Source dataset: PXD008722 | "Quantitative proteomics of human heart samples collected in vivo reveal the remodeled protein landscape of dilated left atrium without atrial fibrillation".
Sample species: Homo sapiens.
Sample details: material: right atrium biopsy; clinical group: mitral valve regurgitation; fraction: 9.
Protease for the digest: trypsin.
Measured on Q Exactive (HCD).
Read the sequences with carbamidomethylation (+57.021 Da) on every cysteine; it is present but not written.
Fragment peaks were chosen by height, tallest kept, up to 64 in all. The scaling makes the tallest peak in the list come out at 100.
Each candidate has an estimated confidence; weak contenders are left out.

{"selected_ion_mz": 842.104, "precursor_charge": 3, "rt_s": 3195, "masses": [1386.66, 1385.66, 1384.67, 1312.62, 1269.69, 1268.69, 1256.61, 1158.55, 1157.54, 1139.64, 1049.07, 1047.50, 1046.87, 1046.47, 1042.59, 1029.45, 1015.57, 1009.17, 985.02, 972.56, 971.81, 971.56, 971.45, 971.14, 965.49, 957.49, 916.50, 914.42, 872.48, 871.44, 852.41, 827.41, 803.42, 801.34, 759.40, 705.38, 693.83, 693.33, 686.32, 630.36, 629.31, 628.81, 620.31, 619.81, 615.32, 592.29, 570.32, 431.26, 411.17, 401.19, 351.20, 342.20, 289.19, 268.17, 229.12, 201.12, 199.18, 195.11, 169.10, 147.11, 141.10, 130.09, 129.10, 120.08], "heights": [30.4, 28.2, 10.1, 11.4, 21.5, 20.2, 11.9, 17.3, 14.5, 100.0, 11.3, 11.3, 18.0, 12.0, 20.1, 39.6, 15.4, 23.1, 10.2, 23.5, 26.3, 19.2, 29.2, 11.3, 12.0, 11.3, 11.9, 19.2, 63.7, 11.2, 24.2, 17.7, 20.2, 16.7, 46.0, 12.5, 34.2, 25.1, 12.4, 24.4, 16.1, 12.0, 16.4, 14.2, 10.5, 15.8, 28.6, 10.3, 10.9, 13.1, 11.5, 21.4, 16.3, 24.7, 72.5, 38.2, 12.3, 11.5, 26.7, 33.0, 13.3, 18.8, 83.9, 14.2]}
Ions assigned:
y1 +K: 147.11
y4 +NAV: 431.26
y6 +AQ: 630.36
y7 +E: 759.40
y8 +I: 872.48
y9 +V: 971.56
y10 +A: 1042.59
y11 +P: 1139.64
y11^2: 570.32
y12 +E: 1268.69
b6: 686.32
b7 +D: 801.34
b8 +L: 914.42
b9 +D: 1029.45
b10 +K: 1157.54
b11 +V: 1256.61
b11^2: 628.81
b12 +E: 1385.66
b12^2: 693.33
y1-18: 129.10
y1-17: 130.09
b4-18: 411.17
b11-18^2: 619.81
int. PA-28: 141.10
int. PA: 169.10
int. DL-28: 201.12
int. DL: 229.12
int. PAV: 268.17
int. VIE: 342.20
b11-18^2 M+1: 620.31
b11^2 M+1: 629.31
b12^2 M+1: 693.83
y9 M+1: 972.56
b10 M+1: 1158.55
y12 M+1: 1269.69
b12 M+1: 1386.66
Putative peptide: (pyro)-QMSVKEDLDKVEPAVIEAQNAVK
Confidence in the match: 0.99
Other candidates: nothing close
Formula: C109H182N28O38S | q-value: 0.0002 | Organism: Homo sapiens | Neutral mass: 2523.290 Da | Residues the ladder does not order: Q1-E6, A18-Q19, N20-V22